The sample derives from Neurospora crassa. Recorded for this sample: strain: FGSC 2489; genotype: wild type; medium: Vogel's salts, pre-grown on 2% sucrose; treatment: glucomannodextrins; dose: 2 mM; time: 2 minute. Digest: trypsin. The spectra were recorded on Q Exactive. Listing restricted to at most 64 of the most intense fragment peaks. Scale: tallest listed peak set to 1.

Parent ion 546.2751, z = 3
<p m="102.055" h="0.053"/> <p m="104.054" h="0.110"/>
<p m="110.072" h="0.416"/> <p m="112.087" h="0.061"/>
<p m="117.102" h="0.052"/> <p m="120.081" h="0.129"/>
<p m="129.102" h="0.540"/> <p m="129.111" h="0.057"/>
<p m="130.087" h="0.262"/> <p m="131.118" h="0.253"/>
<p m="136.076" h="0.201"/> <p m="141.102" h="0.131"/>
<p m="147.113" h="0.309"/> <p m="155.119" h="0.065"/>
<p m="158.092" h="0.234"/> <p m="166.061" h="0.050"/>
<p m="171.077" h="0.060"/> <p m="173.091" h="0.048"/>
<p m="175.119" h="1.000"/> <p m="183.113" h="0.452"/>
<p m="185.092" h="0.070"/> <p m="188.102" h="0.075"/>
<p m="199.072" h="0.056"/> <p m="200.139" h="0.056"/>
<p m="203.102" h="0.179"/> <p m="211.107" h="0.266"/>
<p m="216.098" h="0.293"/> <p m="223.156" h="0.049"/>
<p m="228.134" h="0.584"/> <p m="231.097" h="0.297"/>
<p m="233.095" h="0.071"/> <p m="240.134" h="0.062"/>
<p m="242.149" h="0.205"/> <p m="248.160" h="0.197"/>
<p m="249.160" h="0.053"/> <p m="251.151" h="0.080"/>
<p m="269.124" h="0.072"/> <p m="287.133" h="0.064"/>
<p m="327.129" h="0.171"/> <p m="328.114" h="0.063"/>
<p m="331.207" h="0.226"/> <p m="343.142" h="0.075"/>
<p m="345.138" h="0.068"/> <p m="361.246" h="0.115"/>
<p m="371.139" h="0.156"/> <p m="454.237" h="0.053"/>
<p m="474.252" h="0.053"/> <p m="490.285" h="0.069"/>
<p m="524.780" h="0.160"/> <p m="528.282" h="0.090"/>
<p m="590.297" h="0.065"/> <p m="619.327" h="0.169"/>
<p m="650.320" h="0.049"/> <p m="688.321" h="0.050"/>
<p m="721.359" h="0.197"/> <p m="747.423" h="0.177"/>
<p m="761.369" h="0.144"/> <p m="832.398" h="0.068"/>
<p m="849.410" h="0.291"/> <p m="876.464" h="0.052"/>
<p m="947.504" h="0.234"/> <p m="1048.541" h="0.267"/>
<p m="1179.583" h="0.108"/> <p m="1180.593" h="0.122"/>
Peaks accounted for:
* 228.134 = b2+
* 129.102 = y1-H2O+
* 147.113 = y1+
* 1048.541 = y9+
* 211.107 = b2-NH3+
* 130.087 = y1-NH3+
* 947.504 = y8+
* 248.160 = y2+
* 747.423 = y6+
* 327.129 = NTE-H2O internal
* 619.327 = y5+
* 524.780 = y9++
* 1180.593 = y10+ 13C
* 361.246 = y3+
* 104.054 = imm M
* 1179.583 = y10+
* 490.285 = y4+
* 345.138 = NTE internal
* 590.297 = y10++
* 200.139 = a2+
* 474.252 = y8++
* 102.055 = imm E
* 876.464 = y7+
Peptide matches:
1) INTEMTAEKEELTK, probability 0.99
Calculated monoisotopic mass: 1635.8026 Da | Mass error: +0.6 ppm | Bonds covered: 11 of 13 | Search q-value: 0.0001 | Protein match: arginine--tRNA ligase (NCU08195, Q7S3P2) | Observed mass: 1635.803 Da | Stretches of unproven order: I1-N2, T3-E4